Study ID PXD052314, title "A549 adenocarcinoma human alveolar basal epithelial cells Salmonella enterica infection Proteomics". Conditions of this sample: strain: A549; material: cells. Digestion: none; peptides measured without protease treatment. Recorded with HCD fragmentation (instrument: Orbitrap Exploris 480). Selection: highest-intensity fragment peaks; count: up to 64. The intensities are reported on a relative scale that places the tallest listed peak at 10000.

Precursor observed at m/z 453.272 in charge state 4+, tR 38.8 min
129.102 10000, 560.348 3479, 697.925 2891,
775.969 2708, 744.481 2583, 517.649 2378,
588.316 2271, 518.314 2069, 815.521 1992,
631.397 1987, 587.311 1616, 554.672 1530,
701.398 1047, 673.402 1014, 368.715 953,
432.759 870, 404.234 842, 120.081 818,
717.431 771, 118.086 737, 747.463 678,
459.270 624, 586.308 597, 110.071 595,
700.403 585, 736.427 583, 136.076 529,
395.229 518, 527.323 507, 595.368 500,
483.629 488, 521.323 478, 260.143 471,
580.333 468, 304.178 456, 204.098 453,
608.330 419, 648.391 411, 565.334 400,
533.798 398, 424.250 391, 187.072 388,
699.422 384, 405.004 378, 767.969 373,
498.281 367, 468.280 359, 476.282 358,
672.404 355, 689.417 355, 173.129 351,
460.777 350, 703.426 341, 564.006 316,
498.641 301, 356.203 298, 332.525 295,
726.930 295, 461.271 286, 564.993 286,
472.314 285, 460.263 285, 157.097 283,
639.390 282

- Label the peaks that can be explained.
  110.071 is imm H | 118.086 is y1 | 129.102 is int(GV-CO) | 157.097 is int(GV) | 260.143 is b2 | 332.525 is b9^3 | 356.203 is b10^3 | 472.314 is y8^2 | 483.629 is b13^3 | 498.281 is b9^2 | 498.641 is y13^3 | 517.649 is y14^3 | 518.314 is y4 | 521.323 is b14^3 | 533.798 is b10^2 | 560.348 is y15^3 | 564.993 is b15^3 | 631.397 is y5 | 689.417 is y12-NH3^2 | 697.925 is y12^2 | 744.481 is y6 | 747.463 is y13^2 | 775.969 is y14^2 | 815.521 is y7

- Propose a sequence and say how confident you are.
  MKGVGTRHKALIRIMV (99%)

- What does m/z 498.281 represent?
  Assignment for m/z 498.281: b9^2, i.e. the first 9 residues (MKGVGTRHK), charge 2+.

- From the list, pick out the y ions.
  y1, y4, y5, y6, y7, y8, y12, y13, y14 and y15.

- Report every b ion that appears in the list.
  b2, b9, b10, b13, b14 and b15.

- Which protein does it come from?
  Annexin A1 (ANXA1, P04083, Homo sapiens), residues 286 to 301.